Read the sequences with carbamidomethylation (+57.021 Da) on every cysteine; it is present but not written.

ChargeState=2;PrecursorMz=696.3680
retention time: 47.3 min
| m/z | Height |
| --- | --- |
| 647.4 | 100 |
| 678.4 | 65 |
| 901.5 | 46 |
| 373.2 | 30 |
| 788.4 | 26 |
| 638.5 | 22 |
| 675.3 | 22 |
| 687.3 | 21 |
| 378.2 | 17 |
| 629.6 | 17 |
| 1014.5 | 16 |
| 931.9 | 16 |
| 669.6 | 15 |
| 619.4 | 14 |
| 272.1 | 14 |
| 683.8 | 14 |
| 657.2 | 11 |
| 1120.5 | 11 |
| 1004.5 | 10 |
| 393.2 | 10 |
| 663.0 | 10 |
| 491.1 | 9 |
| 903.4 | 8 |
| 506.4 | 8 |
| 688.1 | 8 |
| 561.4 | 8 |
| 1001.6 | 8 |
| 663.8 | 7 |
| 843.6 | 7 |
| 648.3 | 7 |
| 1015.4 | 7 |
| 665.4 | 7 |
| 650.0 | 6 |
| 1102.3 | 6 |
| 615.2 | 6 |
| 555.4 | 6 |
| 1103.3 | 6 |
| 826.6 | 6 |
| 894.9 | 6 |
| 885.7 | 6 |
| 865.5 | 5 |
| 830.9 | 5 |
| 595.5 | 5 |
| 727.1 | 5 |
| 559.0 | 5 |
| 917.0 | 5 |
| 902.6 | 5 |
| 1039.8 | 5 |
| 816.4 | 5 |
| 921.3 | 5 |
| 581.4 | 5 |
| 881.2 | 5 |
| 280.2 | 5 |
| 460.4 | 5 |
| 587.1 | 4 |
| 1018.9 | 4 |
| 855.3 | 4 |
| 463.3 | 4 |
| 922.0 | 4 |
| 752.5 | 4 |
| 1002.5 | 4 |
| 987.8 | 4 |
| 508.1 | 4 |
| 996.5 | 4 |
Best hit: S[+79.9663]PILLINTSTPR 99%
Theoretical neutral mass: 1390.7221 Da
Share of listed intensity explained: 53%
Bonds covered: 8 of 11
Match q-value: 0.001
Residues the ladder does not order: S1-I3, P11-R12
Ions assigned: {"y2": 272.1, "y3": 373.2, "y4": 460.4, "y5": 561.4, "y6": 675.3, "y7": 788.4, "y8": 901.5, "y9": 1014.5, "b3": 378.2, "b4": 491.1, "b10": 1120.5, "y6-H2O": 657.2, "y9-H2O": 996.5, "b3-H3PO4": 280.2, "b4-H3PO4": 393.2, "b5-H3PO4": 506.4, "b6-H3PO4": 619.4, "b9-H2O": 1001.6, "a4": 463.3, "prec-H3PO4 2+": 647.4, "prec-H2O 2+": 687.3, "y8 isotope": 902.6, "y9 isotope": 1015.4}

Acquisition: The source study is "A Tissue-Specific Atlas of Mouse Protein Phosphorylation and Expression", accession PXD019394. Species of origin: Mus musculus. Experimental condition: run type: fraction series; material: testis; extract: phosphopeptides, SCX-IMAC enrichment; fraction: 4. Protease: trypsin. For these measurements the instrument was LTQ Orbitrap and fragmentation was done by CID. Fragments were measured at unit resolution, so match them within 0.5 m/z.